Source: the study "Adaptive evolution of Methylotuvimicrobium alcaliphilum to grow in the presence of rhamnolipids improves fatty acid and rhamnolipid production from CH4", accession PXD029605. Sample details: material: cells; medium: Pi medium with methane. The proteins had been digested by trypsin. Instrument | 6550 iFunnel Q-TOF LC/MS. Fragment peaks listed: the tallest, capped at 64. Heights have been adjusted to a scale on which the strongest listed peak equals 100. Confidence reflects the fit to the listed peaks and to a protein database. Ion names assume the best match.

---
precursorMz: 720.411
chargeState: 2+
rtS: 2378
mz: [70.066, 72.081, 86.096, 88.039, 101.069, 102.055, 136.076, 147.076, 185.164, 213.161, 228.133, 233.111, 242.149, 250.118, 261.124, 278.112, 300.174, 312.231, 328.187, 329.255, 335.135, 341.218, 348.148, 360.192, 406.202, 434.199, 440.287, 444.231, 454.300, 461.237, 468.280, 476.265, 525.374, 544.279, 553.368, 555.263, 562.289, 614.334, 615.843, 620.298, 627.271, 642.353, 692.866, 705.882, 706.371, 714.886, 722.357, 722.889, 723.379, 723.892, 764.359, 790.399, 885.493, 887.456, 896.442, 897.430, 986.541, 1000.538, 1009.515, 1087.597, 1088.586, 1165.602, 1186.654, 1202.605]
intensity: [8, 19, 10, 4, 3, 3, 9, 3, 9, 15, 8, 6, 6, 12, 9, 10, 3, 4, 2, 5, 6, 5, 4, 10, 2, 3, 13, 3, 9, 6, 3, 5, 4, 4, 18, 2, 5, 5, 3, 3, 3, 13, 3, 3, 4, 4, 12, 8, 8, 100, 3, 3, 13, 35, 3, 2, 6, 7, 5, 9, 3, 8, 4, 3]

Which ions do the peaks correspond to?
620.298 y5 | 790.399 y7 | 887.456 y8 | 444.231 y8^2 | 1000.538 y9 | 614.334 y11^2 | 213.161 b2 | 312.231 b3 | 440.287 b4 | 553.368 b5 | 360.192 y3-NH3 | 185.164 a2 | 525.374 a5 | 341.218 VQL internal | 70.066 P immonium | 72.081 V immonium | 86.096 L/I immonium | 88.039 D immonium | 101.069 Q immonium

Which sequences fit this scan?
IVVQLPGIQDTTR
Match confidence: near certain
Alternative assignments: n/a

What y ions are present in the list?
y5, y7, y8, y9 and y11.

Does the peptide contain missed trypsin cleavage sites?
None present.

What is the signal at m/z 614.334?
m/z 614.334 is due to y11^2, that is, the last 11 residues (VQLPGIQDTTR), charge 2+.